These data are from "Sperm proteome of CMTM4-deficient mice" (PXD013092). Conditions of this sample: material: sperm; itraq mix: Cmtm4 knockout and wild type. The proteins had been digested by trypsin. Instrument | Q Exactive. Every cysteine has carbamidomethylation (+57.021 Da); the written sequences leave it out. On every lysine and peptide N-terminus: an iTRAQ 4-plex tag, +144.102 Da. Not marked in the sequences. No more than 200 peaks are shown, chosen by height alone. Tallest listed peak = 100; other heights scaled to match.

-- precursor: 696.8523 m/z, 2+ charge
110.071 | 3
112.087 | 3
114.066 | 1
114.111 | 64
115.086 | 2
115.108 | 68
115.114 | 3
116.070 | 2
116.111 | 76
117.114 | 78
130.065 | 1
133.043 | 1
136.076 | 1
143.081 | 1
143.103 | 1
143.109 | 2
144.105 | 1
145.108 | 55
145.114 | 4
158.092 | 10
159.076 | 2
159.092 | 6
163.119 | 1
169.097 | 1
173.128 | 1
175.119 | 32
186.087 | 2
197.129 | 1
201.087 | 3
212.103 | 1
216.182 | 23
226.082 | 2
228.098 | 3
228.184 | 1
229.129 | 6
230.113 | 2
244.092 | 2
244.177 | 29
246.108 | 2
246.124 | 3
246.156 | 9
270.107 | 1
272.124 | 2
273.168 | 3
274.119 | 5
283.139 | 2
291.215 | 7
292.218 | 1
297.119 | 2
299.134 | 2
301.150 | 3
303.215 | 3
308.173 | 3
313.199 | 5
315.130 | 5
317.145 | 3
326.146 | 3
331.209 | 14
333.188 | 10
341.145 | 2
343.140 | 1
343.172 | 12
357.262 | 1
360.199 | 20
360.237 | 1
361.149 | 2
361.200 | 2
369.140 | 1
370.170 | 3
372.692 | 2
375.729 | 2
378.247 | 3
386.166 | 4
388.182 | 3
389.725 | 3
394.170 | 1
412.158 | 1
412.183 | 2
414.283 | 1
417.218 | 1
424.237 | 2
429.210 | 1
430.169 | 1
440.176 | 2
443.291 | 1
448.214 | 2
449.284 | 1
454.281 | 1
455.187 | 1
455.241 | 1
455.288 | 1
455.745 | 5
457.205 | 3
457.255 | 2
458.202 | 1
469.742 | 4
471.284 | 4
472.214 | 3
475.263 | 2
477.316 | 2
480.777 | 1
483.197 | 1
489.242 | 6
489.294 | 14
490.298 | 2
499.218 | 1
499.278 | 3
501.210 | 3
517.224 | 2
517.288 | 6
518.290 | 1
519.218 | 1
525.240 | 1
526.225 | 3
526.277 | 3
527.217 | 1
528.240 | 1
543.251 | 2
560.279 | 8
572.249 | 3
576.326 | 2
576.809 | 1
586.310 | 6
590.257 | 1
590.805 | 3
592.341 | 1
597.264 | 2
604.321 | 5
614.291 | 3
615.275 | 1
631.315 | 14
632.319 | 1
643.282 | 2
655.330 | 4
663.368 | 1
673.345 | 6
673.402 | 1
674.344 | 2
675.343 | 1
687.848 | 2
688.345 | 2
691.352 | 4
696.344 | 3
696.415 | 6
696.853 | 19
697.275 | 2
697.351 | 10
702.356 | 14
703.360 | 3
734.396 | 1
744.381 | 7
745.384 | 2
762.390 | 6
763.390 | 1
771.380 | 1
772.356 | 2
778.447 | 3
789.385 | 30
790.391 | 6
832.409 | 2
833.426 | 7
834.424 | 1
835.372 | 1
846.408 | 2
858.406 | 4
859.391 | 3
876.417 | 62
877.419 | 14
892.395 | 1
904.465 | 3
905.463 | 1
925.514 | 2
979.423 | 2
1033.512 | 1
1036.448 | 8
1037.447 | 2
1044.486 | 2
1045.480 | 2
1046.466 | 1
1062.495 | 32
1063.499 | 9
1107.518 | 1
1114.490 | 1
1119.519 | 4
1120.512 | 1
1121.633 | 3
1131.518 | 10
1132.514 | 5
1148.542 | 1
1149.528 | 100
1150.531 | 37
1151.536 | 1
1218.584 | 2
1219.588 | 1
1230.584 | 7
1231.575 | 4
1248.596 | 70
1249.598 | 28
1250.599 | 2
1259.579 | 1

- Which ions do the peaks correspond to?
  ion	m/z
y1+ +R	175.119
y2+ +A	246.156
y3+ +N	360.199
y4+ +E	489.242
y5+ +A	560.279
y6+ +A	631.315
y7+ +A	702.356
y8+ +S	789.385
y9+ +S	876.417
y10+ +W	1062.495
y11+ +S	1149.528
b1+ +V	244.177
b2+ +S	331.209
b3+ +W	517.288
b4+ +S	604.321
b5+ +S	691.352
b6+ +A	762.390
b7+ +A	833.426
b8+ +A	904.465
b9+ +E	1033.512
b11+ +NA	1218.584
y1-NH3+	158.092
y2-NH3+	229.129
y3-NH3+	343.172
y4-NH3+	472.214
y5-NH3+	543.251
y6-NH3+	614.291
y8-H2O+	771.380
y8-NH3+	772.356
y9-H2O+	858.406
y9-NH3+	859.391
y10-H2O+	1044.486
y11-H2O+	1131.518
b2-H2O+	313.199
b3-H2O+	499.278
b4-H2O+	586.310
b5-H2O+	673.345
b6-H2O+	744.381
a1+	216.182
a2+	303.215
a3+	489.294
a4+	576.326
a6+	734.396
precursor-H2O++	687.848
precursor++	696.853
int AA-CO	115.086
int AA	143.081
int SA	159.076
int NA	186.087
int AE	201.087
int SAA-H2O	212.103
int EN-H2O	226.082
int SSA-H2O	228.098
int SAA	230.113
int EN	244.092
int SSA	246.108
int SW-CO	246.124
int AAE	272.124
int SW	274.119
int AEN-H2O	297.119
int SAAA	301.150
int AEN	315.130
int SSAA	317.145
int SWS-H2O	343.140
int SWS	361.149
int AAEN	386.166
Imm-R-NH3	112.087
Imm-W	159.092
whole tag	145.108
reporter	114.111
reporter	115.108
reporter	115.114
reporter	116.111
reporter	117.114
y3+ isotope	361.200
a3+ isotope	490.298
b3+ isotope	518.290
y6+ isotope	632.319
b5-H2O+ isotope	674.344
b5-H2O+ 2nd isotope	675.343
precursor-H2O++ isotope	688.345
precursor++ isotope	697.351
y7+ isotope	703.360
b6-H2O+ isotope	745.384
b6+ isotope	763.390
y8+ isotope	790.391
b7+ isotope	834.424
y9+ isotope	877.419
b8+ isotope	905.463
y10-H2O+ isotope	1045.480
y10+ isotope	1063.499
y11-H2O+ isotope	1132.514
y11+ isotope	1150.531
y11+ 2nd isotope	1151.536
b11+ isotope	1219.588

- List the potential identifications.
  VSWSSAAAENAR
Chance of being right: 0.99
Competing matches: nothing close

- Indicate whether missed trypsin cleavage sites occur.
  No missed sites.